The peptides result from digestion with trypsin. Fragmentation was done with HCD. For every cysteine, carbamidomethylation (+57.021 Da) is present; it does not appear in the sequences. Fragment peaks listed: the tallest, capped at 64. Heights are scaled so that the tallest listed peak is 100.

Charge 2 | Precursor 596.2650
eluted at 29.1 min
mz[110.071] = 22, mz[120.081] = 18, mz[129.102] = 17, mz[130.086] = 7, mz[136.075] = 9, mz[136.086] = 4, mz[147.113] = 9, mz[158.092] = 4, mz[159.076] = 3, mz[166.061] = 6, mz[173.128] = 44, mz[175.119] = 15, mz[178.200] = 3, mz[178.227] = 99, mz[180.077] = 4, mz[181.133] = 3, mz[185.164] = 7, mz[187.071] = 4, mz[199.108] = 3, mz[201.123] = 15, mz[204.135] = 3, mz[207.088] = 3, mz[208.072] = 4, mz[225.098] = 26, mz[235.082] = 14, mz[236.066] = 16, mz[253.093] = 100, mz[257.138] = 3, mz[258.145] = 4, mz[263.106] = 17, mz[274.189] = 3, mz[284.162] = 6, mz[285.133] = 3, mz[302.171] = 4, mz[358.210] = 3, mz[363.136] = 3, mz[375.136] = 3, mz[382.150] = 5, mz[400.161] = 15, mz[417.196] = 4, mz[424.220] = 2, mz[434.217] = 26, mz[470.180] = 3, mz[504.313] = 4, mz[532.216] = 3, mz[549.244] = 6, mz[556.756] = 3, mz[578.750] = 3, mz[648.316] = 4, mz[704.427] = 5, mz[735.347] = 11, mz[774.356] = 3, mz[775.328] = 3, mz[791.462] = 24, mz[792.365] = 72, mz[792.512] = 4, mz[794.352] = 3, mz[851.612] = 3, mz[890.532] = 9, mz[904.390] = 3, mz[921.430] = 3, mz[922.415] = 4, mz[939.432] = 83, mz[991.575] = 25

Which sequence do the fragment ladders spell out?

Precursor m/z = 596.2650, charge = 2+, neutral mass = 1190.515 Da.

y series, C-terminal end first, starting from the mass of water plus a proton (19.018):
y1 175.119: +156.101 = R
y2 274.189: +99.070 = V
y3 434.217: +160.028 = C(+57.02)
y4 549.244: +115.027 = possibly D
y5 648.316: +99.072 = V
y6 735.347: +87.031 = S
y7 792.365: +57.018 = G
y8 939.432: +147.067 = F
Mass difference, last y ion to MH+: 252.09 = tentatively D + H, order unknown

The b series is read from the N-terminus and starts from a proton (1.007):
b2 253.093: +252.086 = tentatively D + H, order unknown
b3 400.161: +147.068 = F

What the steps support is {252.086}FGSV{115.027}CVR; they leave the rest open.

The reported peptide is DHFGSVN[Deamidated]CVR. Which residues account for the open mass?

- DH: calculated 252.086, observed 252.086
- N[Deamidated]: calculated 115.027, observed 115.027
The whole peptide comes to 1190.514 Da, against 1190.515 measured.

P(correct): 0.99
What each peak is: 175.119 = y_1+ | 274.189 = y_2+ | 434.217 = y_3+ | 549.244 = y_4+ | 648.316 = y_5+ | 735.347 = y_6+ | 792.365 = y_7+ | 939.432 = y_8+ | 253.093 = b_2+ | 400.161 = b_3+ | 158.092 = y_1-NH3+ | 417.196 = y_3-NH3+ | 532.216 = y_4-NH3+ | 774.356 = y_7-H2O+ | 921.430 = y_8-H2O+ | 922.415 = y_8-NH3+ | 235.082 = b_2-H2O+ | 382.150 = b_3-H2O+ | 225.098 = a_2+ | 257.138 = internal HF-CO | 285.133 = internal HF | 375.136 = internal VN[Deamidated]C | 110.071 = imm. H | 120.081 = imm. F